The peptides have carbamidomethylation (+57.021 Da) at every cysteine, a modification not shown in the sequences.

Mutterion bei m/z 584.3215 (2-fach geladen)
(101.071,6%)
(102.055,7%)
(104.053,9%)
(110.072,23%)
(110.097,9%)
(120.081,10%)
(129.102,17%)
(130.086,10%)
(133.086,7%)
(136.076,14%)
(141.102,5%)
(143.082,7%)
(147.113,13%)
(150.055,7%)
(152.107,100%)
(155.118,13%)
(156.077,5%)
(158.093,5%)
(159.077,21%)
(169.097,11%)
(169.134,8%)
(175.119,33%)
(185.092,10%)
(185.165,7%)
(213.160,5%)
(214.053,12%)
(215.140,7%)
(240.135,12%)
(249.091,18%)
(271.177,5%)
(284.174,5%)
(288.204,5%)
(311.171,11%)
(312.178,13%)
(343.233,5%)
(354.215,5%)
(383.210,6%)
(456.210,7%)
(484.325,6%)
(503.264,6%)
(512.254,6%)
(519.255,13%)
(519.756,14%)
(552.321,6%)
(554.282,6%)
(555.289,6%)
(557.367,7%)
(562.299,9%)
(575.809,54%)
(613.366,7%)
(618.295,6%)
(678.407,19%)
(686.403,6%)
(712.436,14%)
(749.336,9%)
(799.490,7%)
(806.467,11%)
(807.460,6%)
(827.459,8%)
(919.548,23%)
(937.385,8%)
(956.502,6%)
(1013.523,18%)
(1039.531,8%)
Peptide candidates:
* TM(ox)LQGK(cr)LHR: secure
Elemental formula: C50H86N16O14S
Monoisotopic mass: 1166.6230 Da
Mass error: +4.6 ppm
Intensity explained: 30%
Cleavages seen: 5 of 8
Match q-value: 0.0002
Neutral mass: 1166.628 Da
Annotation:
(101.071,6%) <imm Q>
(102.055,7%) <unassigned>
(104.053,9%) <imm M>
(110.072,23%) <imm H>
(110.097,9%) <unassigned>
(120.081,10%) <unassigned>
(129.102,17%) <unassigned>
(130.086,10%) <unassigned>
(133.086,7%) <unassigned>
(136.076,14%) <unassigned>
(141.102,5%) <unassigned>
(143.082,7%) <unassigned>
(147.113,13%) <unassigned>
(150.055,7%) <unassigned>
(152.107,100%) <unassigned>
(155.118,13%) <unassigned>
(156.077,5%) <unassigned>
(158.093,5%) <y1-NH3>
(159.077,21%) <unassigned>
(169.097,11%) <unassigned>
(169.134,8%) <unassigned>
(175.119,33%) <y1>
(185.092,10%) <b2-CH4SO>
(185.165,7%) <unassigned>
(213.160,5%) <unassigned>
(214.053,12%) <unassigned>
(215.140,7%) <unassigned>
(240.135,12%) <unassigned>
(249.091,18%) <b2>
(271.177,5%) <unassigned>
(284.174,5%) <unassigned>
(288.204,5%) <unassigned>
(311.171,11%) <unassigned>
(312.178,13%) <y2>
(343.233,5%) <unassigned>
(354.215,5%) <unassigned>
(383.210,6%) <unassigned>
(456.210,7%) <unassigned>
(484.325,6%) <unassigned>
(503.264,6%) <unassigned>
(512.254,6%) <unassigned>
(519.255,13%) <unassigned>
(519.756,14%) <unassigned>
(552.321,6%) <precursor-CH4SO^2>
(554.282,6%) <unassigned>
(555.289,6%) <unassigned>
(557.367,7%) <unassigned>
(562.299,9%) <unassigned>
(575.809,54%) <precursor-NH3^2>
(613.366,7%) <unassigned>
(618.295,6%) <unassigned>
(678.407,19%) <y5>
(686.403,6%) <unassigned>
(712.436,14%) <unassigned>
(749.336,9%) <unassigned>
(799.490,7%) <unassigned>
(806.467,11%) <y6>
(807.460,6%) <unassigned>
(827.459,8%) <unassigned>
(919.548,23%) <y7>
(937.385,8%) <unassigned>
(956.502,6%) <unassigned>
(1013.523,18%) <unassigned>
(1039.531,8%) <unassigned>

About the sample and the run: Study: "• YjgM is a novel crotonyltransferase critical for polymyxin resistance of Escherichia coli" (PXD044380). Sample: Escherichia coli. The study asks whether lysine crotonylation occurs in Escherichia coli and how the crotonyltransferase YjgM affects polymyxin resistance through crotonylation of PmrA. Crotonylated peptides were enriched from whole-cell protein digests and analysed by LC-MS/MS. Only one wild-type run is deposited here. Conditions of this sample: material: whole-cell protein; genotype: wild type; extract: crotonyl-lysine peptide enrichment. The enzyme used for digestion was trypsin. Mass spectrometer Q Exactive, fragmentation HCD.